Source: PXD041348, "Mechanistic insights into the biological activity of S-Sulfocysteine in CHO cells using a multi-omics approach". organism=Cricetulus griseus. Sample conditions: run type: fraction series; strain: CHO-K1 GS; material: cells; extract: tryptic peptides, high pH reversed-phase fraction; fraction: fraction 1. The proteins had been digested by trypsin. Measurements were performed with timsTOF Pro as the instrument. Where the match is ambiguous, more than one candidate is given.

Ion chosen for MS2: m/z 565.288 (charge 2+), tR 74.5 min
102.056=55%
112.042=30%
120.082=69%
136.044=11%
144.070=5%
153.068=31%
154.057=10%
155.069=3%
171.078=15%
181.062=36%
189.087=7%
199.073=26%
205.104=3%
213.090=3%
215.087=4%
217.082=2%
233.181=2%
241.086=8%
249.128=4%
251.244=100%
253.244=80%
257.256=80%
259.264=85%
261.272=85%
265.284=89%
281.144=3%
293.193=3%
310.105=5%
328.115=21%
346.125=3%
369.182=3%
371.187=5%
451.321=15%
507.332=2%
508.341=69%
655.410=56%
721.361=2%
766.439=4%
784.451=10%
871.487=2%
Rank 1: (+42.01)-SESEFGK(+304.21) (confident, 99%)
PTMs: acetylation on the N-terminus and a TMTpro tag on K7
Theoretical neutral mass: 1128.5624 Da
Explained intensity: 29%
Cleavages seen: 5 of 6
Measured neutral mass: 1128.561 Da
Assigned peaks:
102.06 a_1
120.08 F immonium
328.12 b_3-18
346.13 b_3
451.32 y_1
508.34 y_2
655.41 y_3
766.44 y_4-18
784.45 y_4
871.49 y_5